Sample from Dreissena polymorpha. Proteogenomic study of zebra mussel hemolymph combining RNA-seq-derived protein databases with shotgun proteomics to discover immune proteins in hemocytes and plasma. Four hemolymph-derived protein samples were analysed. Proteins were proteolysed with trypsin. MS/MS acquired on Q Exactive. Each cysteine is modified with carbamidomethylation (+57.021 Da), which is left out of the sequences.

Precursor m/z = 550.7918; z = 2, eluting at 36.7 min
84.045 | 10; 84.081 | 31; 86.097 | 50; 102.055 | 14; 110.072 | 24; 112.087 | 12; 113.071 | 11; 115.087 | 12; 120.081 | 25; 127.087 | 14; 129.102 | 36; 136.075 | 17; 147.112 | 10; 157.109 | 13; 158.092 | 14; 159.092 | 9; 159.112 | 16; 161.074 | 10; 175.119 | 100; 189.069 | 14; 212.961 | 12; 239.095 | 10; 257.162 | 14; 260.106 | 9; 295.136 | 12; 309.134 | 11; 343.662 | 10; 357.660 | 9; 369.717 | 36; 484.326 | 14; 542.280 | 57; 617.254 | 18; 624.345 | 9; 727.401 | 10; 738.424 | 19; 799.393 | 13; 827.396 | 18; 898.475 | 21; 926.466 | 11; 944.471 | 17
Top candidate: RNCWPIVR (99%)
Modifications: only the fixed ones | Chemical formula: C48H77N17O11S | Theoretical neutral mass: 1099.5709 Da | Matched intensity: 50% | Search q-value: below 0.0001 | Source protein: Large ribosomal subunit protein uL2 (DPMN_139097, A0A9D4G8E8) | Location: 193-200 | Organism: Dreissena polymorpha | Order taken from the database: N2-W4
Peaks accounted for:
84.045 | 10 [n/a]; 84.081 | 31 [n/a]; 86.097 | 50 [imm(L/I)]; 102.055 | 14 [n/a]; 110.072 | 24 [n/a]; 112.087 | 12 [imm(R-NH3)]; 113.071 | 11 [n/a]; 115.087 | 12 [n/a]; 120.081 | 25 [n/a]; 127.087 | 14 [n/a]; 129.102 | 36 [n/a]; 136.075 | 17 [n/a]; 147.112 | 10 [n/a]; 157.109 | 13 [y1-H2O]; 158.092 | 14 [y1-NH3]; 159.092 | 9 [imm(W)]; 159.112 | 16 [n/a]; 161.074 | 10 [n/a]; 175.119 | 100 [y1]; 189.069 | 14 [n/a]; 212.961 | 12 [n/a]; 239.095 | 10 [n/a]; 257.162 | 14 [y2-NH3]; 260.106 | 9 [n/a]; 295.136 | 12 [n/a]; 309.134 | 11 [b4^2]; 343.662 | 10 [n/a]; 357.660 | 9 [b5^2]; 369.717 | 36 [n/a]; 484.326 | 14 [y4]; 542.280 | 57 [p-NH3^2]; 617.254 | 18 [b4]; 624.345 | 9 [n/a]; 727.401 | 10 [n/a]; 738.424 | 19 [n/a]; 799.393 | 13 [n/a]; 827.396 | 18 [b6]; 898.475 | 21 [a7]; 926.466 | 11 [b7]; 944.471 | 17 [y7]